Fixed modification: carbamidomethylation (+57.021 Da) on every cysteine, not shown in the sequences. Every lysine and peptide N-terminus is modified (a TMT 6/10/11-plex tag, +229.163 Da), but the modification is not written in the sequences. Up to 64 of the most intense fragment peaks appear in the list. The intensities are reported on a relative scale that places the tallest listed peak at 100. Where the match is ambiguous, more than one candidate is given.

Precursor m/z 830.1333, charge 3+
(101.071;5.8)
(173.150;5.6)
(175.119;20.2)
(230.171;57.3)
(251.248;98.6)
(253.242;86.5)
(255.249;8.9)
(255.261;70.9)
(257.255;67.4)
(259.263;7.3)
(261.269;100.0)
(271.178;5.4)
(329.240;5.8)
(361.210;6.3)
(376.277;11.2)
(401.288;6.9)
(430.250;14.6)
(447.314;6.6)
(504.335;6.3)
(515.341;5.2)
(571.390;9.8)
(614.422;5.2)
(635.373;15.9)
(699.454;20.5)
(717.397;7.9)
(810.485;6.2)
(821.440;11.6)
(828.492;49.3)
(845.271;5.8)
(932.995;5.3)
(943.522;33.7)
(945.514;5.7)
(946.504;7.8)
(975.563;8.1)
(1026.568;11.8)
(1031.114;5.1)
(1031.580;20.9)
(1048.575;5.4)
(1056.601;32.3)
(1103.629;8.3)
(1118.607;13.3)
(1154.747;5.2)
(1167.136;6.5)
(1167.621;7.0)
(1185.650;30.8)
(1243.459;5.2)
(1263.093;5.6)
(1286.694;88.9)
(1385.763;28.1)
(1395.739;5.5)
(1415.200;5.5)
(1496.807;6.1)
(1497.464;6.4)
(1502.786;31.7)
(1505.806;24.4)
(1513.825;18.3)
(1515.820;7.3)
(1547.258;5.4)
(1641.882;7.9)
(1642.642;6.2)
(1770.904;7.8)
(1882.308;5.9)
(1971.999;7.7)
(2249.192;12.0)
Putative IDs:
  MKEQQVTELDEQAVILR | 99%
Mods: only the fixed ones; Molecular formula: C102[13C]8H188N26[15N]2O34S; Calculated monoisotopic mass: 2487.3773 Da; Precursor mass error: +0.3 ppm; Matched intensity: 39%; Protein's organism: Mytilus galloprovincialis; Order not shown by the fragments: A13-V14
Interpreted peaks: immonium Q (101.071) | y1 (175.119) | tag ion (230.171) | y2-NH3 (271.178) | b1 (361.210) | y3 (401.288) | y5 (571.390) | y6 (699.454) | y7-H2O (810.485) | y14++ (821.440) | y7 (828.492) | y8 (943.522) | b4 (975.563) | y9 (1056.601) | b5 (1103.629) | y10 (1185.650) | y11 (1286.694) | y12 (1385.763) | y13-NH3 (1496.807) | y13 (1513.825) | y14 (1641.882) | y15 (1770.904) | b13-NH3 (1971.999)

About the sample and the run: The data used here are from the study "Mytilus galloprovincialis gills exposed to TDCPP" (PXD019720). Taxon: Mytilus galloprovincialis. Recorded for this sample: run type: fraction series; material: gills; mixed conditions: control, solvent control (acetone) and TDCPP 10 µg/L at 7 and 28 days; extract: high pH reversed-phase peptide fraction; fraction: fraction 4. The digestion used trypsin. The data come from LTQ Orbitrap Elite.